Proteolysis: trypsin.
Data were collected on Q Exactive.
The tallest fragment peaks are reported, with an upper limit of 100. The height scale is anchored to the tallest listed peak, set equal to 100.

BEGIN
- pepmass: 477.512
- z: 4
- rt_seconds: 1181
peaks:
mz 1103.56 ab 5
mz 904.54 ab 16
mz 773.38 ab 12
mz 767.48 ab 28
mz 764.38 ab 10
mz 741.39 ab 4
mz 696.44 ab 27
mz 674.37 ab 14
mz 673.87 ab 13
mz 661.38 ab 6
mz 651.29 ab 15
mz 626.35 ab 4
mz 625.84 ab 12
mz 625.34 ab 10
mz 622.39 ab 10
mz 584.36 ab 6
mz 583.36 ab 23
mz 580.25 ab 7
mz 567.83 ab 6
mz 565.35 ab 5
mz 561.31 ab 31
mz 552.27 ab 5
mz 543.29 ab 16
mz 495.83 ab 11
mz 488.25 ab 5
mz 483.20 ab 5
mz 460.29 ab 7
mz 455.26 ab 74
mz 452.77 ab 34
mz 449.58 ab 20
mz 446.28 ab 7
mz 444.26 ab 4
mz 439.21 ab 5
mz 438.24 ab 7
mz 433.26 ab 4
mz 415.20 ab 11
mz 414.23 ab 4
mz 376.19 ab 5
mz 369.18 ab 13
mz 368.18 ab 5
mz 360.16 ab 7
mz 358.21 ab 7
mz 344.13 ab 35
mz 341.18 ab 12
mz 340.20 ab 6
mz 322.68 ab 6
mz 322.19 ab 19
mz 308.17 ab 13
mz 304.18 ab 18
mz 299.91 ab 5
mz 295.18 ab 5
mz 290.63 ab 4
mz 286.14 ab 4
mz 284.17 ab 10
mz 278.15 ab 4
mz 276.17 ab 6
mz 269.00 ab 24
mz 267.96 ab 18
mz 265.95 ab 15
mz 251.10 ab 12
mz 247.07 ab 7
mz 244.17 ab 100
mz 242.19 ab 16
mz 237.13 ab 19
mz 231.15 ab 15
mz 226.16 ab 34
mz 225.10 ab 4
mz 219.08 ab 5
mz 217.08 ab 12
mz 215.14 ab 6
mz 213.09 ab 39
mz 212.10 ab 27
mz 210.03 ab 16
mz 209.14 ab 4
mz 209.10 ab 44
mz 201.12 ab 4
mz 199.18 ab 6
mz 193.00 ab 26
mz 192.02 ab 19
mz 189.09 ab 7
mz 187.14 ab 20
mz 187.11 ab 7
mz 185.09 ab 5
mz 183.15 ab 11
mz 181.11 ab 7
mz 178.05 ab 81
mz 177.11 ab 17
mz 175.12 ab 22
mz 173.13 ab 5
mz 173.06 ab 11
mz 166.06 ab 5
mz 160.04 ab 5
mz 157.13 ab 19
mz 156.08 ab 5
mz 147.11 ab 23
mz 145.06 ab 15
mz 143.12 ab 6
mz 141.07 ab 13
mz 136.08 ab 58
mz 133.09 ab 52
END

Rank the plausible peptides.
DGLKFPDMVHALKPNPK
Estimated probability: 99%

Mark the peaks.
y1 (147.11) | y2 (244.17) | y3 (358.21) | y4 (455.26) | y5 (583.36) | y6 (696.44) | y7 (767.48) | y8 (904.54) | y8^2 (452.77) | y10^2 (567.83) | y11^2 (625.34) | y12^2 (673.87) | y12^3 (449.58) | b2 (173.06) | b3 (286.14) | b4 (414.23) | b5 (561.31) | b7 (773.38) | y2-H2O (226.16) | y3-NH3 (341.18) | y4-NH3 (438.24) | y8-NH3^2 (444.26) | b5-H2O (543.29) | a2 (145.06) | internal VHA (308.17) | internal HAL (322.19) | internal PDM (344.13) | internal FPD (360.16) | internal MVH (368.18) | internal MVHA (439.21) | internal GLKF (446.28) | internal DMVH (483.20) | internal KFPD (488.25) | internal PDMVH (580.25) | internal PDMVHA (651.29) | y11^2 M+1 (625.84) | y12^2 M+1 (674.37)

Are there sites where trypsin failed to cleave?
missed=1; after K4.

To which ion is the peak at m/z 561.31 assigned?
The annotation at m/z 561.31 is b5, which stands for the first 5 residues (DGLKF), charge 1+.